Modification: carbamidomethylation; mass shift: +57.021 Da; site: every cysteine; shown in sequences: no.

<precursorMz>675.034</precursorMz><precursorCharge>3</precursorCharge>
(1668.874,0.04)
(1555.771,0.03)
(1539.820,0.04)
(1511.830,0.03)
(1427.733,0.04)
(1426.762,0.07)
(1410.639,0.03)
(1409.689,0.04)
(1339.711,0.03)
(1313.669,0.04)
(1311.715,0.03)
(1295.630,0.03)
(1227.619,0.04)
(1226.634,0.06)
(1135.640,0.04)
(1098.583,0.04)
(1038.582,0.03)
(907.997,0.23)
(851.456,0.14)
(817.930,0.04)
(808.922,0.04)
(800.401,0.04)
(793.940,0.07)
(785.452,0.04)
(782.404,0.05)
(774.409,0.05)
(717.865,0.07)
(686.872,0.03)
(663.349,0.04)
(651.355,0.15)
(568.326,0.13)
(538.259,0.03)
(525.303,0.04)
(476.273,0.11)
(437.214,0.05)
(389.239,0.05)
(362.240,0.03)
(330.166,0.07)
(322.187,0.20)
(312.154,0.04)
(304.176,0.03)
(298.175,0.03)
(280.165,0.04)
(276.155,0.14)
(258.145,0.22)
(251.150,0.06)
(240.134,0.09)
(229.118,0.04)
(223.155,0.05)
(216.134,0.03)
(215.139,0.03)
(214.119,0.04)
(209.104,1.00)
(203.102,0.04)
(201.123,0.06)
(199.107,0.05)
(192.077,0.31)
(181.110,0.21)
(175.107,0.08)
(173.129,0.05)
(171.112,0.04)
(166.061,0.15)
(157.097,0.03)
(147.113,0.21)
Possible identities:
#1 AHLDTIEQLREQISIEK, very high, 99%
Calculated monoisotopic mass: 2022.0746 Da | Bonds covered: 11 of 16 | From protein: Ribosome-binding protein 1 (tcc-1, Q9GRZ9) | Protein positions: 443-459 | Organism: Caenorhabditis elegans | Residues the ladder does not order: E7-Q12
Peaks accounted for:
y1 147.113
internal IS-CO 173.129
a2 181.110
internal IS 201.123
b2 209.104
internal TI 215.139
internal HL-CO 223.155
internal LD 229.118
internal HL 251.150
y2-H2O 258.145
y2 276.155
b3-H2O 304.176
internal LDT-H2O 312.154
b3 322.187
internal LDT 330.166
y3 389.239
b4 437.214
y4 476.273
b5 538.259
y16^3 651.355
y11^2 686.872
b12^2 717.865
b13^2 774.409
y13^2 793.940
b14-H2O^2 808.922
b14^2 817.930
y14^2 851.456
y15^2 907.997

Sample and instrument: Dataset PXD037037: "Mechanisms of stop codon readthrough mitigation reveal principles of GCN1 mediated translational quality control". Species listed for the study: Caenorhabditis elegans and Homo sapiens. Cleaved with trypsin. Setup: Q Exactive HF, HCD.